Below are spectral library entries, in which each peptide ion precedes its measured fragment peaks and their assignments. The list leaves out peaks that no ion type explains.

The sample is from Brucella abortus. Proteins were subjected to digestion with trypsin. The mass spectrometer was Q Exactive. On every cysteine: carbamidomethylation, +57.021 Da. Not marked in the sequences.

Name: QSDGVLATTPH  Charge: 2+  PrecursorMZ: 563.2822
253.128 ... 100 (y2),
156.077 ... 34 (y1),
235.120 ... 33 (y2-H2O),
371.121 ... 31 (b4-NH3),
639.345 ... 22 (y6),
526.263 ... 16 (y5),
470.193 ... 13 (b5-NH3),
554.282 ... 11 (precursor-H2O^2),
469.206 ... 11 (b5-H2O),
455.231 ... 6 (y4),
582.287 ... 5 (b6-H2O),
354.181 ... 5 (y3),
260.088 ... 5 (internal-SDG),
314.101 ... 4 (b3-NH3),
389.221 ... 4 (y8-H2O^2),
508.256 ... 4 (y5-H2O),
437.219 ... 4 (y4-H2O),
313.118 ... 4 (b3-H2O),
198.088 ... 4 (b2-H2O)
Probability correct: 99%